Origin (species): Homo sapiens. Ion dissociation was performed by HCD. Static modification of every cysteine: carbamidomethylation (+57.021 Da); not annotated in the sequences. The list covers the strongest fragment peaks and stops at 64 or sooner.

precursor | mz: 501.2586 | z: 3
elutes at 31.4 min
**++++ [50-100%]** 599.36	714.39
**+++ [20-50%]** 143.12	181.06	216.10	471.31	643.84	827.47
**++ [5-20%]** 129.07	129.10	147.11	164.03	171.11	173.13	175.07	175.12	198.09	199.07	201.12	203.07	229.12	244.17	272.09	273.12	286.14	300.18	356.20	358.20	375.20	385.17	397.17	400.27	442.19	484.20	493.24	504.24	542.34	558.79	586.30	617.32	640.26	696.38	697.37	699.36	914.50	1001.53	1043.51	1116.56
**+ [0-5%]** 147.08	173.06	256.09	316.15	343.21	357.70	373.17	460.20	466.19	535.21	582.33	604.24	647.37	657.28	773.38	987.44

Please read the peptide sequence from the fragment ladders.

Neutral mass 1500.754 Da (precursor m/z 501.2586, 3+).

We read the y series from the C-terminus, starting from water plus a proton (19.018):
y1 147.11: +128.09 = K
y2 244.17: +97.06 = P
y3 400.27: +156.10 = R
y4 471.31: +71.04 = A
y5 542.34: +71.03 = A
y6 599.36: +57.02 = G
y7 714.39: +115.03 = D
y8 827.47: +113.08 = L/I
y9 914.50: +87.03 = S
y10 1001.53: +87.03 = S
y11 1116.56: +115.03 = D
Final y -> MH+: 385.20 = a stretch of undetermined residues

b ions read from the N-terminal end; the starting point is a proton (1.007):
b2 216.10: +215.09 = a gap, perhaps N + T, or Q + S
b3 273.12: +57.02 = G

Between the cleavages of b 273.12 and y 1116.56, by the precursor mass: 113.09 = L/I

Combined: {215.09}GLDSSLDGAARPK. These steps give only the mass of each gap. Leu and Ile weigh the same, so both are written L.

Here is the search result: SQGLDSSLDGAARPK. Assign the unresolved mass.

- SQ: calculated 215.091, observed 215.09
Peptide mass: 1500.753 Da (calculated).

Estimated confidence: near certain
Fragment matches: internal-GA (129.07), y1-H2O (129.10), internal-GL-CO (143.12), internal-SS-CO (147.08), y1 (147.11), internal-GL (171.11), internal-DG (173.06), internal-SL-CO (173.13), internal-SS (175.07), b2-H2O (198.09), b2-NH3 (199.07), internal-SL (201.12), internal-DS (203.07), b2 (216.10), internal-LD (229.12), y2 (244.17), b3-NH3 (256.09), b3 (273.12), internal-GLD (286.14), y6++ (300.18), internal-LDS (316.15), internal-GAAR (356.20), y7++ (357.70), internal-GLDS (373.17), y3 (400.27), y4 (471.31), b5-NH3 (484.20), y5 (542.34), y11++ (558.79), y6-NH3 (582.33), y6 (599.36), y13++ (643.84), b7-H2O (657.28), y7-H2O (696.38), y7-NH3 (697.37), y14-NH3++ (699.36), y7 (714.39), y8 (827.47), y9 (914.50), y10 (1001.53), y11 (1116.56)